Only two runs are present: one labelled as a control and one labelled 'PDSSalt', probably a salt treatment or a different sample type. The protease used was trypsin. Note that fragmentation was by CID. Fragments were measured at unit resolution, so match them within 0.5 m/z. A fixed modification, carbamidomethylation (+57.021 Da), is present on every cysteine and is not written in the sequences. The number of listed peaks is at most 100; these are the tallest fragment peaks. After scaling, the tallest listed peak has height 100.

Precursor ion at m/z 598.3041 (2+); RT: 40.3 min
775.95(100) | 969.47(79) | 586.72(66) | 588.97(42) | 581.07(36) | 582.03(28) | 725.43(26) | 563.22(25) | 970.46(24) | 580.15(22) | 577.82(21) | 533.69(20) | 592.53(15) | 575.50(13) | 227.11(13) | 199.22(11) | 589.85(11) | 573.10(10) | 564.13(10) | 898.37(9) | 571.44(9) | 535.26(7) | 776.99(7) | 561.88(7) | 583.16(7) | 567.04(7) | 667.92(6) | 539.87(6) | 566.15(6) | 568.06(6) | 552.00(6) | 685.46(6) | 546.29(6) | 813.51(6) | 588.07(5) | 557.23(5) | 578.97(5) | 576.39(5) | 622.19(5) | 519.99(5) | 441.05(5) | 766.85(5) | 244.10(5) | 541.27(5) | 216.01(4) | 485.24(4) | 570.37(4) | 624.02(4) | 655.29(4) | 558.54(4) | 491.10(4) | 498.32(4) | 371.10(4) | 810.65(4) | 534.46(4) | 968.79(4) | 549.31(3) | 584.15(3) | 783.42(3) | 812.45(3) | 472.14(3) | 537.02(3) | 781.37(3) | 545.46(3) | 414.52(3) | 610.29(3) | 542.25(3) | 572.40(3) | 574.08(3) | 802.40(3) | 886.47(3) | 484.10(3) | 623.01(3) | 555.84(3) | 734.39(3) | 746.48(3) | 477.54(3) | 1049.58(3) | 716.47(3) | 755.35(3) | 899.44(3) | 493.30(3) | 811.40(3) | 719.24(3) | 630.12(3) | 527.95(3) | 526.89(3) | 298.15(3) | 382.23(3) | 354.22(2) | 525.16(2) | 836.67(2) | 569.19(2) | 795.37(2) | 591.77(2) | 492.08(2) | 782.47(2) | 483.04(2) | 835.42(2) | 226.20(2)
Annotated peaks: 655.29 is y5 | 783.42 is y6 +Q | 898.37 is y7 +D | 969.47 is y8 +A | 227.11 is b2 +II | 298.15 is b3 +A | 541.27 is b5 +DQ | 755.35 is b7 +DV | 886.47 is b8 +M | 1049.58 is b9 +Y | 199.22 is a2 | 588.97 is precursor-H2O(2+) | 899.44 is y7 M+1 | 970.46 is y8 M+1
Likeliest peptide: IIADQDVMYK 99%
Formula: C53H86N12O17S
Mass error: -1.5 ppm
Share of listed intensity explained: 23%
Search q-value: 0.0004
Measured neutral mass: 1194.594 Da
Order not fixed by the main ion series: D6-V7